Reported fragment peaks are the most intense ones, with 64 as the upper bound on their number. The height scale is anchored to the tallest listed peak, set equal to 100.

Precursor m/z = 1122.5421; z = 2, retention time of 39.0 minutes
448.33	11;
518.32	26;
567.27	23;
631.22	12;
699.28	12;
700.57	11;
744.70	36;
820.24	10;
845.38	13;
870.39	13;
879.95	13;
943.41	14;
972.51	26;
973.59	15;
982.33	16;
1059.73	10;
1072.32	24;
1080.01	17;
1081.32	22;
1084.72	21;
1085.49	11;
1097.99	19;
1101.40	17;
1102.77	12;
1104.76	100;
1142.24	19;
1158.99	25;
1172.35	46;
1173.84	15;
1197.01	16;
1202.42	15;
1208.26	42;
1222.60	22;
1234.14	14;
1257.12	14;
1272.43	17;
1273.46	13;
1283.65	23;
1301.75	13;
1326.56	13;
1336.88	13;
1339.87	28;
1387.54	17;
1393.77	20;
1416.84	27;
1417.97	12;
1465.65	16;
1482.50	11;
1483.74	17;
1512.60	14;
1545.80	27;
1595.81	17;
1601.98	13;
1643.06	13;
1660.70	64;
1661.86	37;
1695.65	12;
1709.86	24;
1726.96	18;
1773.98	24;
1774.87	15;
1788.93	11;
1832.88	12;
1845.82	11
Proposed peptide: NGDLAIDEDEAEDLLIEIEK
Probability correct: 99%
Modified residues: none
Calculated monoisotopic mass: 2243.0693 Da
Share of listed intensity explained: 48%
Bonds covered: 12 of 19
From protein: Polyphosphate kinase (ppk, A0ABT5UNV0)
Species: Eubacterium limosum
Measured neutral mass: 2243.070 Da
Assigned peaks:
ion	m/z
y4	518.32
b6-NH3	567.27
y5	631.22
b7	699.28
y6	744.70
b9	943.41
y8	972.51
y8 M+1	973.59
b10	1072.32
y9	1101.40
y10	1172.35
b12	1272.43
b12 M+1	1273.46
y11-H2O	1283.65
y11	1301.75
b13	1387.54
y12	1416.84
y12 M+1	1417.97
b14-NH3	1483.74
y13	1545.80
b15-H2O	1595.81
y14	1660.70
y14 M+1	1661.86
b16-NH3	1709.86
b16	1726.96
y15	1773.98
y15 M+1	1774.87

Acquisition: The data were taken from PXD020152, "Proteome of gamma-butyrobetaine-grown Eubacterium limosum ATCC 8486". The sample originates from Eubacterium limosum. Protein digestion was performed with trypsin. Analysis was carried out on Orbitrap Fusion. Fragment m/z values are accurate only to about 0.5.